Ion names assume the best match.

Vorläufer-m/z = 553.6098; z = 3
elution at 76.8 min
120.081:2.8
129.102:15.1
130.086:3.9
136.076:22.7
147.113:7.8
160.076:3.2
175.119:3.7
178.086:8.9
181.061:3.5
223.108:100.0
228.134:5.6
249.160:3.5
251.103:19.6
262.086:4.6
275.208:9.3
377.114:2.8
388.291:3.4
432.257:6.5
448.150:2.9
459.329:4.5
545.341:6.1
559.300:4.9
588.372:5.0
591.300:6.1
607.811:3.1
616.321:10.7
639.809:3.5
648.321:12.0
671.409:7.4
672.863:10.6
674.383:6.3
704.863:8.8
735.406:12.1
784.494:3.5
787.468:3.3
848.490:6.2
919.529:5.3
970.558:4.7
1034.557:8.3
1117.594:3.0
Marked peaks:
147.11	y1 +K
275.21	y2 +K
388.29	y3 +I
459.33	y4 +A
588.37	y5 +E
735.41	y6 +M[Oxidation]
848.49	y7 +I
919.53	y8 +A
1034.56	y9 +D
591.30	y10^2 +M[Oxidation]
648.32	y11^2 +N
704.86	y12^2 +L
251.10	b2 +SY
129.10	y1-18
130.09	y1-17
671.41	y6-64
784.49	y7-64
970.56	y9-64
1117.59	y10-64
559.30	y10-64^2
616.32	y11-64^2
639.81	y11-17^2
672.86	y12-64^2
223.11	a2
228.13	internal LN
262.09	internal NM[Oxidation]
377.11	internal NM[Oxidation]D
448.15	internal NM[Oxidation]DA
136.08	imm(Y)
Shortlist: {"SYLNM[Oxidation]DAIM[Oxidation]EAIKK": "99%"}
Modifications: oxidation on M5 and oxidation on M9
Elemental formula: C71H119N17O24S2
Share of listed intensity explained: 86%
Bonds covered: 12 of 13
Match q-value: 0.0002
Taxon: Homo sapiens
Order not shown by the fragments: S1-Y2

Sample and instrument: The biological source of the sample is Homo sapiens. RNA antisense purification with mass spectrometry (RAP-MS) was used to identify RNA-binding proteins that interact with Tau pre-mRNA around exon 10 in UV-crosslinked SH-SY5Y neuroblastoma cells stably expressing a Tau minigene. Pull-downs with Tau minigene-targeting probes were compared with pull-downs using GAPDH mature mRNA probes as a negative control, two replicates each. Proteins were cut into peptides with trypsin. Instrument: Q Exactive HF, HCD.